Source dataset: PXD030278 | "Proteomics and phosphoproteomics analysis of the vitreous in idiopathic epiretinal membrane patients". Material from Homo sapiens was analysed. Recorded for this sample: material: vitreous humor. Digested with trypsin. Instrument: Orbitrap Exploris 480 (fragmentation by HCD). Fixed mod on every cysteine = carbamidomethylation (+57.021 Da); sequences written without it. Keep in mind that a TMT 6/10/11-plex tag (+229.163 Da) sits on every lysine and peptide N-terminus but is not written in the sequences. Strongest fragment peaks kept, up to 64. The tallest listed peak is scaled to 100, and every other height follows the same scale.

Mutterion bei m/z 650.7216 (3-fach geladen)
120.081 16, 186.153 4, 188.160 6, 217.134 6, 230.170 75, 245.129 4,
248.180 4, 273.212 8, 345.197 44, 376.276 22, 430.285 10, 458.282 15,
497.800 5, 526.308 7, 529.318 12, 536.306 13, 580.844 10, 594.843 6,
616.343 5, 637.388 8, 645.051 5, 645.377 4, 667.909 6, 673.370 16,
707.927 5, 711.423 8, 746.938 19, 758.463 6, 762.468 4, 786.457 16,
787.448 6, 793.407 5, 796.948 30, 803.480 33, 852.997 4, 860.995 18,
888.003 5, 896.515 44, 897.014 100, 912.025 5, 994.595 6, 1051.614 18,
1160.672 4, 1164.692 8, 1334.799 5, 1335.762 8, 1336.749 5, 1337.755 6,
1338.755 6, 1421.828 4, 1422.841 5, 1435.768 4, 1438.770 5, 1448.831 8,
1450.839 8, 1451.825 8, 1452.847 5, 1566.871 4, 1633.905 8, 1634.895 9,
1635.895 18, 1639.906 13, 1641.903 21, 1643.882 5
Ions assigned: no assignments
Call: unidentified
Neutral mass: 1949.143 Da